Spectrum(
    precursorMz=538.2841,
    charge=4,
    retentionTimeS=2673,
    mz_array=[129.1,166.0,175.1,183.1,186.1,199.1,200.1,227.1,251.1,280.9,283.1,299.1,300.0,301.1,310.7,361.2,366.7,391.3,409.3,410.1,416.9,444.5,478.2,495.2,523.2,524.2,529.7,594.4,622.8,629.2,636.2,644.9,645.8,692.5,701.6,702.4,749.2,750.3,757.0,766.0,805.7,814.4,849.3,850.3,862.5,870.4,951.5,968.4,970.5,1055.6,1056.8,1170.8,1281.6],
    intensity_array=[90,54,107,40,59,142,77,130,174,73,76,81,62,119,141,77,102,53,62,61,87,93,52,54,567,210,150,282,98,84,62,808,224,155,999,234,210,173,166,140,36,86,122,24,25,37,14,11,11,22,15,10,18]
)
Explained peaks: 166.0 is y2²⁺, 175.1 is y1, 251.1 is b2, 310.7 is b6²⁺, 391.3 is b4-H2O, 409.3 is b4, 444.5 is y7²⁺ or y3, 523.2 is b5, 524.2 is b5+i, 594.4 is y10²⁺, 644.9 is y11²⁺, 692.5 is y12-H2O²⁺, 701.6 is y12²⁺, 749.2 is b7, 757.0 is y13-H2O²⁺, 766.0 is y13²⁺, 805.7 is y14-H2O²⁺, 814.4 is y14²⁺, 862.5 is b8, 870.4 is y7-NH3, 1055.6 is y9-NH3
Proposed sequence: IHSANPELTDGQIQAMLRR
Confidence: secure
Other possibilities: -
Theoretical neutral mass: 2149.1062 Da | Precursor neutral mass: 2149.107 Da | Residues the ladder does not order: I1-H2, S3-A4, D10-L17

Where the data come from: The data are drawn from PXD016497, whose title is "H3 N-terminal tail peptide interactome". The sample comes from Xenopus laevis. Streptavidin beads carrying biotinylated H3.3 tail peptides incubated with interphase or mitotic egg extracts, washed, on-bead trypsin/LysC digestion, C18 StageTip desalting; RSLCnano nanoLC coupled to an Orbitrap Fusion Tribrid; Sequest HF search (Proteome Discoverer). Digestion of the proteins employed trypsin. Note that fragmentation was by HCD. Low-resolution MS/MS; allow 0.5 m/z on fragment masses.